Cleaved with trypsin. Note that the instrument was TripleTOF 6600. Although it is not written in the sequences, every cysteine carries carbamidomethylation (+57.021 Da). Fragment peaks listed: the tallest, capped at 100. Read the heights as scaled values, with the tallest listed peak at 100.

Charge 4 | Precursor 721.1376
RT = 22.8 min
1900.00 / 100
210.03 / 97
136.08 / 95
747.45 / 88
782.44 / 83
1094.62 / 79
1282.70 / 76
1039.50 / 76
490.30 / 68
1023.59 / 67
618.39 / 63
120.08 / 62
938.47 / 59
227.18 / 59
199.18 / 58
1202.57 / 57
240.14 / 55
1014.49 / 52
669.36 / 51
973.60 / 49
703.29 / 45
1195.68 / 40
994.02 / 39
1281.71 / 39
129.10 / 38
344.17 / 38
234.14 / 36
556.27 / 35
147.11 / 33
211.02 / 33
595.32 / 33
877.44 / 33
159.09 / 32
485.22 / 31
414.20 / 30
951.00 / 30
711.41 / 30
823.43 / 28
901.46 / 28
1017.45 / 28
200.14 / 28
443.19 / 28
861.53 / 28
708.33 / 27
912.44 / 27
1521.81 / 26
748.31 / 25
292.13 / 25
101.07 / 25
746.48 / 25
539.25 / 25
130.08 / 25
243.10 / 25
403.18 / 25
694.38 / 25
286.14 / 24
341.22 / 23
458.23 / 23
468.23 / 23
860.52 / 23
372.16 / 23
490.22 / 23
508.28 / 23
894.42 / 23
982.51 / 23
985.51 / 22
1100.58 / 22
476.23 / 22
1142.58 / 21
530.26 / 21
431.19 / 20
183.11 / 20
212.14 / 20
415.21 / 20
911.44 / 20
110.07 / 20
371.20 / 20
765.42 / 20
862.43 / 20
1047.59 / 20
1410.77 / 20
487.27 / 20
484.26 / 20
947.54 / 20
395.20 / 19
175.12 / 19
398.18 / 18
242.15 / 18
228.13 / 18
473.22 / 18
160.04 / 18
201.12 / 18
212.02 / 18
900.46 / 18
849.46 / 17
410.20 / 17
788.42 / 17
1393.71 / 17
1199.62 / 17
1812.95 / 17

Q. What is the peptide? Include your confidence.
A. ILIGQDAAISPTYQQSTAYLEKPFVK (prob. 0.99)

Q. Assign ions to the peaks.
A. 101.07 (immonium Q), 120.08 (immonium F), 129.10 (y1-H2O), 136.08 (immonium Y), 147.11 (y1), 199.18 (a2), 227.18 (b2), 286.14 (internal SPT), 371.20 (internal DAAI), 414.20 (internal IGQD), 490.30 (y4), 618.39 (y5), 694.38 (b7-NH3), 711.41 (b7), 747.45 (y6), 765.42 (b8-NH3), 782.44 (b8), 860.52 (y7), 985.51 (y17-NH3++), 994.02 (y17++), 1023.59 (y8), 1094.62 (y9), 1195.68 (y10), 1282.70 (y11), 1393.71 (y12-NH3), 1410.77 (y12), 1521.81 (y13-NH3), 1900.00 (y16)

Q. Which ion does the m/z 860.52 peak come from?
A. m/z 860.52, ion y7, the last 7 residues (LEKPFVK), charge 1+.